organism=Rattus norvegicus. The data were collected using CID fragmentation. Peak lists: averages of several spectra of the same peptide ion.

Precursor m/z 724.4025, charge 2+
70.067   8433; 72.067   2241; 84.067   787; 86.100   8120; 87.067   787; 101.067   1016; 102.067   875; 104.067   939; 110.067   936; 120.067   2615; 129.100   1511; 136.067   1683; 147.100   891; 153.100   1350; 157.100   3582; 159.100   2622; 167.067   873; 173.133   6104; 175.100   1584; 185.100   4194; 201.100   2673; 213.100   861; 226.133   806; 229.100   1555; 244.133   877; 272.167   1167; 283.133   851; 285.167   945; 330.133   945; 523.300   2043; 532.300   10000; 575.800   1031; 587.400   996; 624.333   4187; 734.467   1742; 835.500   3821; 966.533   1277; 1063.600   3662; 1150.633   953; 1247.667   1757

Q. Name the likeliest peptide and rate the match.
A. SIPSPMTFTLVVR (99%)

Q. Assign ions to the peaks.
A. 70.067 is P immonium, 173.133 is a2, 229.100 is int(PM), 523.300 is y9-H2O 2+, 532.300 is y9 2+, 575.800 is y10 2+, 587.400 is y5, 624.333 is y11 2+, 734.467 is y6, 835.500 is y7, 966.533 is y8, 1063.600 is y9, 1150.633 is y10, 1247.667 is y11

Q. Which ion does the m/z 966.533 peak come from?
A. That's y8 at m/z 966.533, in other words the last 8 residues (MTFTLVVR), charge 1+.

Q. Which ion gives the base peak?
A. The peak at m/z 532.300 is y9 2+: the last 9 residues (PMTFTLVVR), charge 2+.

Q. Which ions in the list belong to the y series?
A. y5, y6, y7, y8, y9, y10 and y11.

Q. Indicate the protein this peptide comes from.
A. Cadherin-related family member 5 (Cdhr5, Q9JIK1), residues 317 to 329.